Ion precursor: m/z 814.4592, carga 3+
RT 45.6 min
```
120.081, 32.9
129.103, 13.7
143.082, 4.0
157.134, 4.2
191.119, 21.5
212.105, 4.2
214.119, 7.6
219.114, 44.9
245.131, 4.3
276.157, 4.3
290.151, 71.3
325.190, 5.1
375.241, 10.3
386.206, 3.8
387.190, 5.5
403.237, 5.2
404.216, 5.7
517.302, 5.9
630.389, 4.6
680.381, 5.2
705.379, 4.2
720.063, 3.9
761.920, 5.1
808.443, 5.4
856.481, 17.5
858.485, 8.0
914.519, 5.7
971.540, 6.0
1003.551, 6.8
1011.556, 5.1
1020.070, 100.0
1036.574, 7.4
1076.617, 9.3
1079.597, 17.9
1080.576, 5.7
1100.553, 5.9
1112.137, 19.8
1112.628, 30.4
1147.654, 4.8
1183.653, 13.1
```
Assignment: FAALPNLVLDREVFPELLQEK (99%)
Mods: none | Elemental formula: C114H181N27O32 | Precursor error: +7.8 ppm | Share of listed intensity explained: 78% | Backbone bonds with an ion: 13 of 20 | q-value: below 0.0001 | Species: Nitratidesulfovibrio vulgaris | Observed mass: 2440.356 Da
Interpreted peaks: 276.157 [y2], 404.216 [y3], 517.302 [y4], 630.389 [y5], 856.481 [y7], 1003.551 [y8], 808.443 [y13(2+)], 914.519 [y15(2+)], 971.540 [y16(2+)], 1020.070 [y17(2+)], 1076.617 [y18(2+)], 1112.137 [y19(2+)], 1147.654 [y20(2+)], 219.114 [b2], 290.151 [b3], 403.237 [b4], 129.103 [y1-H2O], 386.206 [y3-H2O], 387.190 [y3-NH3], 1011.556 [y17-NH3(2+)], 191.119 [a2], 375.241 [a4], 143.082 [internal AA], 212.105 [internal PN], 245.131 [internal FP], 325.190 [internal LPN], 120.081 [imm(F)]

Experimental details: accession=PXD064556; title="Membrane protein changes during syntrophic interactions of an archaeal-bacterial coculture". The study covers Nitratidesulfovibrio vulgaris str. Hildenborough and Methanococcus maripaludis S2. Recorded for this sample: material: whole cells; medium: CCMA medium, anaerobic, 37 °C; time: stationary phase. Protein cleavage by trypsin. Measured on Orbitrap Exploris 480 (HCD).